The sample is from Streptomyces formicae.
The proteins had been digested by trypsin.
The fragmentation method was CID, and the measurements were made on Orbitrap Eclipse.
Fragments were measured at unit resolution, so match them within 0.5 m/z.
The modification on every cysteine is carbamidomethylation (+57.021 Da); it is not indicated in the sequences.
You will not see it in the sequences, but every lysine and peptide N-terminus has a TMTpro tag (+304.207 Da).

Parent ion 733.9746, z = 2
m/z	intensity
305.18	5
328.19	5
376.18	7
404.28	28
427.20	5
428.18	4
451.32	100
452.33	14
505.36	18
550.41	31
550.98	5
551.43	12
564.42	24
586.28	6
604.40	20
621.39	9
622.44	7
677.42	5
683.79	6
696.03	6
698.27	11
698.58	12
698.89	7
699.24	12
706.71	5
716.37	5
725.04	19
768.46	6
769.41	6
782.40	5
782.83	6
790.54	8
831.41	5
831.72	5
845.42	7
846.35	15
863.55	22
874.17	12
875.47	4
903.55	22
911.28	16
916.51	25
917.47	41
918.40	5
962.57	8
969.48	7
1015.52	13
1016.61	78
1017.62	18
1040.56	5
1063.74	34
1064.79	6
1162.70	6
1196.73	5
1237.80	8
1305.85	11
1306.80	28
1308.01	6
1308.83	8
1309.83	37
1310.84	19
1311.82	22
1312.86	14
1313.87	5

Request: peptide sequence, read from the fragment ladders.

The uncharged mass of the precursor at m/z 733.9746 (2+) is 1465.935 Da.

y series, C-terminal end first, starting from the mass of water plus a proton (19.018):
y1 451.32: +432.30 = K(+304.21)
y2 564.42: +113.10 = L/I
y3 677.42: +113.00 = L/I
y ion 863.55: +186.13 = a mass that would fit W, or A + D, or E + G, or S + V
y ion 962.57: +99.02 = V
y ion 1063.74: +101.17 = T
Final y -> MH+: 403.20 = V with the terminal +304.21

b series, N-terminal residue first, counted from a proton (1.007):
b1 404.28: +403.27 = V with the terminal +304.21
b2 505.36: +101.08 = T
b3 604.40: +99.04 = V
b ion 790.54: +186.14 = a mass that would fit W, or A + D, or E + G, or S + V
b ion 903.55: +113.01 = L/I
b ion 1016.61: +113.06 = L/I
The gap from the last b ion to the whole peptide (MH+, less water) is 432.32, which corresponds to K(+304.21)

From these steps alone: VTV[gap 186.14]LLK. I and L are not distinguished.

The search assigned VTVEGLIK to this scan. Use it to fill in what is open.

186.14 Da is EG, whose residues add up to 186.064.
Its calculated mass is 1465.937 Da, and the precursor gives 1465.935.

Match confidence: near certain, 99%
Annotation: y1 = 451.32 | b7 = 1016.61 | y7 = 1063.74 | b1 = 404.28 | y2 = 564.42 | y5 = 863.55 | b6 = 903.55 | b3 = 604.40 | precursor-H2O++ = 725.04 | b2 = 505.36 | b7 isotope = 1017.62 | y1 isotope = 452.33 | y6 = 962.57 | b5 = 790.54 | y7 isotope = 1064.79 | b3-H2O = 586.28 | y3 = 677.42